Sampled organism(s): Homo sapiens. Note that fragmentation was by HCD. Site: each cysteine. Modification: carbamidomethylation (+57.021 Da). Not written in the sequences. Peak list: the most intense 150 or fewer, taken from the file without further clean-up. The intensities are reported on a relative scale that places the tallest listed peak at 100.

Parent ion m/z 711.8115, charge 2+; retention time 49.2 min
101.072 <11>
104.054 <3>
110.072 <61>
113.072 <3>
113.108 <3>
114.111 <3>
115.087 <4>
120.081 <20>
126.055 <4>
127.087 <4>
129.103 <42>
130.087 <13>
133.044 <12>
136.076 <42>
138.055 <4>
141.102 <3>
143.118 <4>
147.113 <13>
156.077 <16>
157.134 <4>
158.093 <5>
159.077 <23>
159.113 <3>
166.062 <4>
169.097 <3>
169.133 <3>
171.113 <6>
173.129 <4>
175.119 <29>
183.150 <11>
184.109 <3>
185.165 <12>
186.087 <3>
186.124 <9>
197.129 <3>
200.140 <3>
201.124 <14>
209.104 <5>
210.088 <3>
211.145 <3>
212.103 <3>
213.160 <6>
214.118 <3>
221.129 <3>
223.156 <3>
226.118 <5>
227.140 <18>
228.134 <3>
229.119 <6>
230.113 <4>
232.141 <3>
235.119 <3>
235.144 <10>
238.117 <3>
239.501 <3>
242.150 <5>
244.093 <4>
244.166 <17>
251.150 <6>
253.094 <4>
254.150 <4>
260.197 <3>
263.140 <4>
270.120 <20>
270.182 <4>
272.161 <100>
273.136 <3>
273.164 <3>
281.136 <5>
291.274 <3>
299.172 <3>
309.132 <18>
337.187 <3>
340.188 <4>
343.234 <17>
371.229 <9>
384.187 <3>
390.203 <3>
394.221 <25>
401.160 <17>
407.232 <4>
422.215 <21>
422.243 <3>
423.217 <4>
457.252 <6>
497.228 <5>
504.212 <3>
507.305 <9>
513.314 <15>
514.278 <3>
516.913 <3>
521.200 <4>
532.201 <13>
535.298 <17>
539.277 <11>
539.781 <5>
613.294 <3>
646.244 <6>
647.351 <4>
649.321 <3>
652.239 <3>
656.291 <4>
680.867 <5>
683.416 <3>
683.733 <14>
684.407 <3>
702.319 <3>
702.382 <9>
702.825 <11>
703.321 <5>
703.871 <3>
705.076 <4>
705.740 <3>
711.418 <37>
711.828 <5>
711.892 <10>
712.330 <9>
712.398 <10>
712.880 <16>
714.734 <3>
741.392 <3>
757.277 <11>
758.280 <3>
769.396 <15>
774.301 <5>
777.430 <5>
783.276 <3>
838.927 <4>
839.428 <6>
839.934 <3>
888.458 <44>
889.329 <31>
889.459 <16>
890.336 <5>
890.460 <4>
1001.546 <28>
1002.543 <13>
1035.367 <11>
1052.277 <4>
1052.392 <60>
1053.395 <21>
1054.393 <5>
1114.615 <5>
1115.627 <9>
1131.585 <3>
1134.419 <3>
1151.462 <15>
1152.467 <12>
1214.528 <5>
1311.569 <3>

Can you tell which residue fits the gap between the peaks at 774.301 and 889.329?
Gap: 115.028 | Match: aspartate (D) | Residue mass: 115.027

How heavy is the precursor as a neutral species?
That works out to 1421.608 Da: (m/z − 1.00728) × 2.

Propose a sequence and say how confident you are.
TGLVYDQNMMNH
Confidence in the match: 99%

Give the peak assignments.
156.077: y1
270.120: y2
401.160: y3
532.201: y4
646.244: y5
774.301: y6
889.329: y7
1052.392: y8
1151.462: y9
159.077: b2
272.161: b3
371.229: b4
649.321: b6
253.094: y2-NH3
757.277: y6-NH3
1035.367: y8-NH3
254.150: b3-H2O
244.166: a3
343.234: a4
143.118: GL-CO internal
171.113: GL internal
185.165: LV-CO internal
213.160: LV internal
235.144: VY-CO internal
244.093: DQ internal
263.140: VY internal
270.182: GLV internal
521.200: YDQN internal
101.072: Q immonium
104.054: M immonium
110.072: H immonium
136.076: Y immonium
273.164: b3 isotope
758.280: y6-NH3 isotope
890.336: y7 isotope
1053.395: y8 isotope
1054.393: y8 2nd isotope
1152.467: y9 isotope

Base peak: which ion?
m/z 272.161 is assigned as b3, that is, the first 3 residues (TGL), charge 1+.